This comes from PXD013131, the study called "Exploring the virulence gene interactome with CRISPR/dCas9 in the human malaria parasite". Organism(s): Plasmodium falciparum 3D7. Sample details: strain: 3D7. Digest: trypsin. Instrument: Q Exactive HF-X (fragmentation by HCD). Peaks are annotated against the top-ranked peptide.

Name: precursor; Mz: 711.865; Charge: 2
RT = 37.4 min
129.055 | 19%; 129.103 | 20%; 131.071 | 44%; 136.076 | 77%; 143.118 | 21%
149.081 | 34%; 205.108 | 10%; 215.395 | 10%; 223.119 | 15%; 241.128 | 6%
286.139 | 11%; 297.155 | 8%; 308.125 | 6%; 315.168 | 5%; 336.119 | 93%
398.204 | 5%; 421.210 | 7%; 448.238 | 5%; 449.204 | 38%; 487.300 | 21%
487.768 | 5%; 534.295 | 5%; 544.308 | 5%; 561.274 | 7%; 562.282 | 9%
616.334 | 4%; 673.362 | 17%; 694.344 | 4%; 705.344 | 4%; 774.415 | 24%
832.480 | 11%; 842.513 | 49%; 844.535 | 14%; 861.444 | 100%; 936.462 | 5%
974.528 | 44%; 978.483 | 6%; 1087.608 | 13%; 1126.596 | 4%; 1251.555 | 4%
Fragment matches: immonium Y (136.076) | a3 (308.125) | b3 (336.119) | a4 (421.210) | b4 (449.204) | y4 (487.300) | y9^2 (487.768) | a5 (534.295) | y10^2 (544.308) | b5 (562.282) | y6 (673.362) | y7 (774.415) | y8 (861.444) | y9 (974.528) | y10 (1087.608)
First choice: DGYLISTGEPSKR
Probability correct: 99%
Modified residues: none | Calculated mass: 1421.7151 Da | Share of listed intensity explained: 59% | From protein: 40S ribosomal protein S3 (PF3D7_1465900, Q8IKH8) | Protein positions: 155-167 | Neutral mass: 1421.715 Da | Residues whose order the peaks leave open: D1-Y3, G8-E9, P10-R13